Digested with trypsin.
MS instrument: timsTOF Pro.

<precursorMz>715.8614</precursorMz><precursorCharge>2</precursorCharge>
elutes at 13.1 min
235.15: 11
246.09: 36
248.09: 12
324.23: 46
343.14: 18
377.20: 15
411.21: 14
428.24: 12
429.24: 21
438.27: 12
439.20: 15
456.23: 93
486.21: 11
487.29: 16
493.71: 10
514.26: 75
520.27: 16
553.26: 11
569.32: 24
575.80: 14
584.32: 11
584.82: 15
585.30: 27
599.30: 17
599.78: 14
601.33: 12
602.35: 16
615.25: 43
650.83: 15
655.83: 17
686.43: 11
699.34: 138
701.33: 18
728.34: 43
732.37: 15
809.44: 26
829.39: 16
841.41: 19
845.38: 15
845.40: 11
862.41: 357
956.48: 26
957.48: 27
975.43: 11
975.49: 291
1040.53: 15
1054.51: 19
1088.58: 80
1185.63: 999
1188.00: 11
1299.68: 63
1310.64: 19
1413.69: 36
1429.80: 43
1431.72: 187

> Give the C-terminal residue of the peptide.
K, that is, lysine.

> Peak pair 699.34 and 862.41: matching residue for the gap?
Spacing 163.07 -> tyrosine (Y), residue mass 163.06.

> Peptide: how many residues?
12 residues in total.

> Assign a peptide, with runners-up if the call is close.
MNPIIYNAHETK 0.99

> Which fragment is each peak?
377.20	y3
514.26	y4
585.30	y5
699.34	y6
862.41	y7
975.49	y8
1088.58	y9
1185.63	y10
1299.68	y11
246.09	b2
343.14	b3
456.23	b4
569.32	b5
732.37	b6
1054.51	b9
845.38	y7-NH3
957.48	y8-H2O
584.32	y10-H2O++
439.20	b4-NH3
829.39	b7-NH3
324.23	int(PII)
438.27	int(NPII)
486.21	int(YNAH)